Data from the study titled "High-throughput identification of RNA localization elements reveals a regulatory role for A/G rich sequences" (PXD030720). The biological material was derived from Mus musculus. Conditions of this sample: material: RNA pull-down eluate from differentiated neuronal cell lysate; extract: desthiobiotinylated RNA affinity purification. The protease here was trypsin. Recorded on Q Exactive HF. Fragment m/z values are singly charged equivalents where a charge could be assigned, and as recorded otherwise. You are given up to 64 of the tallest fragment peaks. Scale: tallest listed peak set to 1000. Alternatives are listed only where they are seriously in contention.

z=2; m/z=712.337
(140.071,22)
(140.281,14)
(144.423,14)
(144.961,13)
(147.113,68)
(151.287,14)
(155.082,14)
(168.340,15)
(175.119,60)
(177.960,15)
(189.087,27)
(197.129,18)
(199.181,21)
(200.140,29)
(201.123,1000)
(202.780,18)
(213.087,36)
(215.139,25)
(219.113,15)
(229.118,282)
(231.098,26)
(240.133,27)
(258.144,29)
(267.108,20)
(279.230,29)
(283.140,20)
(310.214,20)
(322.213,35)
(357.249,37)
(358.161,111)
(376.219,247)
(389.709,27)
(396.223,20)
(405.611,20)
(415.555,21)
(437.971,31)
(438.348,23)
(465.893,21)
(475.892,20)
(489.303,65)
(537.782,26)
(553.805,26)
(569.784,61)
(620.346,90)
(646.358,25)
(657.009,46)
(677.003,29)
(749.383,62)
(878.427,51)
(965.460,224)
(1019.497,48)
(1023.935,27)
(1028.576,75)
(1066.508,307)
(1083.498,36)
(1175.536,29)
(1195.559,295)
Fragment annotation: 147.113 y1, 376.219 y3, 489.303 y4, 620.346 y5, 749.383 y6, 878.427 y7, 965.460 y8, 1066.508 y9, 1195.559 y10, 229.118 b2, 358.161 b3, 258.144 y2-NH3, 201.123 a2, 189.087 TS internal, 197.129 LT-H2O internal, 213.087 ET-H2O internal, 215.139 LT internal, 231.098 ET internal
Putative peptide: DIETSEEMLTQK, firm, 99%
PTMs: none; Elemental formula: C58H98N14O25S; Calculated monoisotopic mass: 1422.6548 Da; Cleavages seen: 9 of 11; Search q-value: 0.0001; Source protein: Inhibitor of nuclear factor kappa-B kinase-interacting protein (Ikbip, Q9DBZ1); Measured neutral mass: 1422.659 Da